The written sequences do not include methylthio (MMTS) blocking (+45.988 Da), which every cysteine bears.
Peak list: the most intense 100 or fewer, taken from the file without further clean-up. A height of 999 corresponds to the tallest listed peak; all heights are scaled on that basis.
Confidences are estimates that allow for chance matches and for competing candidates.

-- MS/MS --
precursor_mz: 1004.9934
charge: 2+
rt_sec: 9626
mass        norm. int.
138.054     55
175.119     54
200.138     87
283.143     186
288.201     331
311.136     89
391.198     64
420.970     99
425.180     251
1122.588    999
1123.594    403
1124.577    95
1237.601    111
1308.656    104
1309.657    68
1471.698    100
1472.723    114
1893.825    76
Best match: FYNLYADPFVNVYDLR
Conf.: confident
Lower-ranked matches: none
Modifications: none
Chemical formula: C97H133N21O26
Error: -0.4 ppm
Explained intensity: 84%
Bonds covered: 8 of 15
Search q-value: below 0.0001
Protein match: PAN2-PAN3 deadenylation complex catalytic subunit PAN2 (PAN2, P53010)
Protein's organism: Saccharomyces cerevisiae
Assignments: y9 1122.588, y9 13C 1123.594, y2 288.201, b3 425.180, a2 283.143, y10 1237.601, y11 1308.656, y12 1471.698, b2 311.136, y11 13C 1309.657, YNL internal 391.198, y1 175.119

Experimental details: Species sampled: Saccharomyces cerevisiae. Digestion protease: trypsin. Acquisition instrument: Q Exactive.